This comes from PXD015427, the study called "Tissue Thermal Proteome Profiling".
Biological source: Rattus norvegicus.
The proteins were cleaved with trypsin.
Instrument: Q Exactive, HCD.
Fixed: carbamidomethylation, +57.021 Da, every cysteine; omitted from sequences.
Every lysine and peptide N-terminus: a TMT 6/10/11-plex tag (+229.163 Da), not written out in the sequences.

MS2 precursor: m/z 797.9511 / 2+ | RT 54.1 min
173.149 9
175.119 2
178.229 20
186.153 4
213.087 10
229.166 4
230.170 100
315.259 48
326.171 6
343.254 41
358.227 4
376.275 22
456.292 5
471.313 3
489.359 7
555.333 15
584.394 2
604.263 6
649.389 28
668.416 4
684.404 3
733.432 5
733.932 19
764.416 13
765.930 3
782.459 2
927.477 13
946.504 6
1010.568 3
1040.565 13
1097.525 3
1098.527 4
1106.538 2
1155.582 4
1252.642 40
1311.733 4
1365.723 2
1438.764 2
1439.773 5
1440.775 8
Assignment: IPDIYDCIK
Estimated probability: 99%
Could also be: none in contention
Mods: only the fixed ones
Elemental formula: C67[13C]8H121N13[15N]2O20S
Calculated mass: 1593.8842 Da
Share of listed intensity explained: 76%
Cleavages seen: 8 of 8
Protein: Inositol hexakisphosphate and diphosphoinositol-pentakisphosphate kinase (Ppip5k2, A0ABK0LQY2)
Position in protein: 723-731
Neutral mass: 1593.888 Da
Peaks accounted for: 213.087: internal-PD | 230.170: intact tag | 315.259: a(1) | 326.171: internal-PDI | 343.254: b(1) | 376.275: y(1) | 489.359: y(2) | 555.333: b(3) | 604.263: internal-PDIYD | 649.389: y(3) | 668.416: b(4) | 764.416: y(4) | 927.477: y(5) | 946.504: b(6) | 1040.565: y(6) | 1106.538: b(7) | 1155.582: y(7) | 1252.642: y(8)